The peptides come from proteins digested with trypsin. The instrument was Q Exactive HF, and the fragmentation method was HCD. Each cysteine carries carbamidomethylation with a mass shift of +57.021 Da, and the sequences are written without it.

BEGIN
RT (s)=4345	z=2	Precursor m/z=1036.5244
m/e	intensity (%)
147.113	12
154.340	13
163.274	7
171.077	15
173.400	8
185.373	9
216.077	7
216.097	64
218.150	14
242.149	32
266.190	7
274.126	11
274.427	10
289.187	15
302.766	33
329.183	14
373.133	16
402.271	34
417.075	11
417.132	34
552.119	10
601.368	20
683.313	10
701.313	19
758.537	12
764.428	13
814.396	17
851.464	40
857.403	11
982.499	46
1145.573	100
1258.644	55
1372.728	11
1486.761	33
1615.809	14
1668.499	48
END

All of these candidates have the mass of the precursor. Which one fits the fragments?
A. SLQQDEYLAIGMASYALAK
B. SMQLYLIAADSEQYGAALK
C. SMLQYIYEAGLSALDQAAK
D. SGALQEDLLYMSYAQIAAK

D - SGALQEDLLYMSYAQIAAK. Match counts for b and y ions: 6 for A, 2 for B, 3 for C and 16 for D.

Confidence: high, 99%
Matched peaks:
- 147.113: y1
- 216.097: b3
- 218.150: y2
- 242.149: int LQ
- 289.187: y3
- 329.183: b4
- 373.133: int QED
- 402.271: y4
- 601.368: y6
- 701.313: b7
- 764.428: y7
- 814.396: b8
- 851.464: y8
- 982.499: y9
- 1145.573: y10
- 1258.644: y11
- 1486.761: y13
- 1615.809: y14